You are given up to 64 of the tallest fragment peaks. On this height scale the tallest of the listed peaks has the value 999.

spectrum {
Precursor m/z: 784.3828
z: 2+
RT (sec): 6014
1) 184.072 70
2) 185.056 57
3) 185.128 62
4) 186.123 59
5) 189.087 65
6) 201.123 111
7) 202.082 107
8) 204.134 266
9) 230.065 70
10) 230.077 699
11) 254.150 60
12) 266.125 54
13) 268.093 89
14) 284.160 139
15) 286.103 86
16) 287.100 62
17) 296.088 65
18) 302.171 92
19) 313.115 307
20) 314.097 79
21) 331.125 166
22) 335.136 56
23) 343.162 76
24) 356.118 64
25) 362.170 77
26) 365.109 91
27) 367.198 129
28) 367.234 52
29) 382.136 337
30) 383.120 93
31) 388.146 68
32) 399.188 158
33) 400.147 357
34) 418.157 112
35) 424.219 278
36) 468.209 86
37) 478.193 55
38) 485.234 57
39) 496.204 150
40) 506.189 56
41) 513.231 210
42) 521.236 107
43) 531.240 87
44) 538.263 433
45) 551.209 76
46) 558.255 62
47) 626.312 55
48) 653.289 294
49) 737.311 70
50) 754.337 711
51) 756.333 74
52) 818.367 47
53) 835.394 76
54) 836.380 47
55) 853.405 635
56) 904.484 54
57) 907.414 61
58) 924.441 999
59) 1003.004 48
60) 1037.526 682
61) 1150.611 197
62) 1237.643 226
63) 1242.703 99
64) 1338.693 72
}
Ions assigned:
204.134,y2 +GK
367.198,y3 +Y
424.219,y4 +G
538.263,y5 +N
653.289,y6 +D
754.337,y7 +T
853.405,y8 +V
924.441,y9 +A
1037.526,y10 +L
1150.611,y11 +L
1237.643,y12 +S
1338.693,y13 +T
230.077,b2 +ND
331.125,b3 +T
418.157,b4 +S
531.240,b5 +L
186.123,y2-H2O
521.236,y5-NH3
737.311,y7-NH3
835.394,y8-H2O
836.380,y8-NH3
907.414,y9-NH3
313.115,b3-H2O
314.097,b3-NH3
400.147,b4-H2O
513.231,b5-H2O
626.312,b6-H2O
202.082,a2
185.128,internal LA
189.087,internal TS
201.123,internal SL
284.160,internal TSL-H2O
287.100,internal DNG
302.171,internal TSL
335.136,internal NGY
388.146,internal TDNG
Likeliest peptide: NDTSLLAVTDNGYGK
Estimated confidence: 99%
PTMs: none
Elemental formula: C66H106N18O26
Calculated mass: 1566.7526 Da
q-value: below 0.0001
Protein: DNA gyrase subunit A (gyrA, Q8KG27)
Observed mass: 1566.751 Da
Order not shown by the fragments: N1-D2, G14-K15

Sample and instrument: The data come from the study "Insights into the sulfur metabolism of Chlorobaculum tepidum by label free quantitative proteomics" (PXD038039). Source organism: Chlorobaculum tepidum TLS. Recorded for this sample: material: whole cell lysate; time: 40 hours post incubation. Protease used: trypsin. Fragmentation used: HCD.